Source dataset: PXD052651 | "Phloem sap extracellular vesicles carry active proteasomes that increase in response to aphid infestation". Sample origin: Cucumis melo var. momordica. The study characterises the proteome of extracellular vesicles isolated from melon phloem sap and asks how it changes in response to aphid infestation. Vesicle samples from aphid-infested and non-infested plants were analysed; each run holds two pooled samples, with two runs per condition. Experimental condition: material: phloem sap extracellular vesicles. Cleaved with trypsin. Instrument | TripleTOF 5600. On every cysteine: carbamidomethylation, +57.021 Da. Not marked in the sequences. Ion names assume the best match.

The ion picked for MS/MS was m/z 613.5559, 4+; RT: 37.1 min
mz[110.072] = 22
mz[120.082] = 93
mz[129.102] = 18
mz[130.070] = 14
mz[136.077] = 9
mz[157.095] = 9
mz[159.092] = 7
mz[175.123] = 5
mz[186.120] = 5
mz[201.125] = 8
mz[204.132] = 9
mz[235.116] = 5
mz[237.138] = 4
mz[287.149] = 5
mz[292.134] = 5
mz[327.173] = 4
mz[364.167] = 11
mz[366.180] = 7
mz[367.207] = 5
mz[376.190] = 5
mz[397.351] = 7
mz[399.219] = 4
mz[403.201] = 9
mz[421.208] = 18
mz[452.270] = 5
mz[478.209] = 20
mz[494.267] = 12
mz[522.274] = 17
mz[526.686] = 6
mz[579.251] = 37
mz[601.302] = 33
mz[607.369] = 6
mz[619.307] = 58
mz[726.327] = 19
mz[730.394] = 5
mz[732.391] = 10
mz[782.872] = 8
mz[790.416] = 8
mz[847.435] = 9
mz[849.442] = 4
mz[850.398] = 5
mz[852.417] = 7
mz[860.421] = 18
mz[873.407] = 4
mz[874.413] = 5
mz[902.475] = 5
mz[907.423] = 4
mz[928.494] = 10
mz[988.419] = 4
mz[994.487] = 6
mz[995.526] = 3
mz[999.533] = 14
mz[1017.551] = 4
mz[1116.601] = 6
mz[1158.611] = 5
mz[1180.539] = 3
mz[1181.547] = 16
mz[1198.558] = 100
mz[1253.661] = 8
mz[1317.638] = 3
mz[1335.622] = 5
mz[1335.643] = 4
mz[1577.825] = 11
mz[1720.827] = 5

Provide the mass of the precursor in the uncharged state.
First m/z − 1.00728, then × 4: 2450.194 Da.

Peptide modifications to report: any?
No modification to report.

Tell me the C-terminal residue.
Lysine, symbol K.

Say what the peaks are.
110.07 -> imm(H), 120.08 -> imm(F), 129.10 -> y1-H2O, 136.08 -> imm(Y), 204.13 -> y2, 364.17 -> y3, 366.18 -> int(EVH), 376.19 -> int(LDF), 403.20 -> b3-H2O, 421.21 -> b3, 478.21 -> y4, 579.25 -> y5, 601.30 -> b5-H2O, 619.31 -> b5, 726.33 -> y6, 732.39 -> b6, 860.42 -> y15^2, 873.41 -> y7, 988.42 -> y8, 999.53 -> b9-H2O, 1116.60 -> b10, 1180.54 -> y10-H2O, 1181.55 -> y10-NH3, 1198.56 -> y10, 1253.66 -> b11, 1335.62 -> y11

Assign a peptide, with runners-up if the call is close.
1. KYEPTIGVEVHPLDFFTNCGK (prob. 0.99)

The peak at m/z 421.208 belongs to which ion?
m/z 421.208 is labelled b3, which refers to the first 3 residues (KYE), charge 1+.